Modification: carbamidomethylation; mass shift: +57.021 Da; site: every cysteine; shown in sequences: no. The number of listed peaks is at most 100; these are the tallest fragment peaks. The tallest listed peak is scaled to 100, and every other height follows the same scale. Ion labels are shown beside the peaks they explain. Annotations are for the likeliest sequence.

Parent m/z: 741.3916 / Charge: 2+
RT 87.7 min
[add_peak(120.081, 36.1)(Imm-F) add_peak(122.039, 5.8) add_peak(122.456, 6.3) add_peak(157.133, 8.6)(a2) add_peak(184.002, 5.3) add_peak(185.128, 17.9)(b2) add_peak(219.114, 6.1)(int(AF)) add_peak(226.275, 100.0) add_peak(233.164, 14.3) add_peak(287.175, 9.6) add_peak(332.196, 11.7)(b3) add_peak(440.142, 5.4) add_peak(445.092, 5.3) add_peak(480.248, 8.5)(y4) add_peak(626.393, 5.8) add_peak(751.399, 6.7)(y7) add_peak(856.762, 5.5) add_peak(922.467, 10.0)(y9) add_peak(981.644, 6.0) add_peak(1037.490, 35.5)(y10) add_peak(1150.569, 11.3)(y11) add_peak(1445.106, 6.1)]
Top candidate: IAFLDGNTAVM(+31.99)LGK
Estimated confidence: possible

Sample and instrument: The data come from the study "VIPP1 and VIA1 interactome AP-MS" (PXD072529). Species listed for the study: Synechocystis sp. PCC 6803 and Chlamydomonas reinhardtii. Conditions of this sample: extract: co-immunoprecipitation eluate, in-gel trypsin digest. Proteins were cut into peptides with trypsin. Ions fragmented via HCD.